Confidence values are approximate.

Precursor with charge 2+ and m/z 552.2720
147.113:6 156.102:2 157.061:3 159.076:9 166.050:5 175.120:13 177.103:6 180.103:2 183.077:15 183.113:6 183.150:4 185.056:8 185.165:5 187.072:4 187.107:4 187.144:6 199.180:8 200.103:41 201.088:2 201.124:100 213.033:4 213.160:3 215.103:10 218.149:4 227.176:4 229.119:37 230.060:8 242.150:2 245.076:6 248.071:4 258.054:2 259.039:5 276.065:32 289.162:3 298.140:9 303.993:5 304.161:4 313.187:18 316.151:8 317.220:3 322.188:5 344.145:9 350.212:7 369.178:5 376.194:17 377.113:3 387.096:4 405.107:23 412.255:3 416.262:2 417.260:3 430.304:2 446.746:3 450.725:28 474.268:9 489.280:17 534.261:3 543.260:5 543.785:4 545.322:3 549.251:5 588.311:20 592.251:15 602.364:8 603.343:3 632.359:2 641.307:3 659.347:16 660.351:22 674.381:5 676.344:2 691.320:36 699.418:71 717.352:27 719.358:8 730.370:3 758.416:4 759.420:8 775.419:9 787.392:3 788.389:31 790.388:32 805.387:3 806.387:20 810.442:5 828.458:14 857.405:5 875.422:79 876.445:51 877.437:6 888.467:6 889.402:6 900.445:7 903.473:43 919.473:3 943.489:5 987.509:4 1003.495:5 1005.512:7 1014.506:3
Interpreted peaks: 175.120 (y1), 201.124 (a2), 229.119 (b2), 298.140 (b3-18), 304.161 (y2), 316.151 (b3), 369.178 (b4-18), 474.268 (y4), 543.260 (precursor-18(2+)), 588.311 (y5), 717.352 (y6), 788.389 (y7), 857.405 (y8-18), 875.422 (y8)
Top candidate: DLSAENGLER
How sure: near certain, 99%
Formula: C44H74N14O19; Theoretical neutral mass: 1102.5255 Da; Share of listed intensity explained: 30%; Source protein: Carboxypeptidase D (CPD, E1BLR9); Organism: Bos taurus; Neutral mass: 1102.529 Da; Order taken from the database: D1-L2, G7-L8
Probable co-eluting peptide: C[+57.0215]DEPILSNR, charge 2, m/z 552.26; its peaks: 276.065 (b2), 289.162 (y2), 376.194 (y3), 405.107 (b3), 489.280 (y4), 602.364 (y5), 699.418 (y6), 828.458 (y7), 943.489 (y8)

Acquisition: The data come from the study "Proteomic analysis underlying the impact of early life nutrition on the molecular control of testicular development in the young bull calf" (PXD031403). Source species: Bos taurus. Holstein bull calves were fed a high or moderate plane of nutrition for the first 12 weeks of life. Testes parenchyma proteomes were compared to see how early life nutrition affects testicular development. Sample details: material: testes parenchyma. Digestion of the proteins employed trypsin. These are HCD spectra acquired on Q Exactive.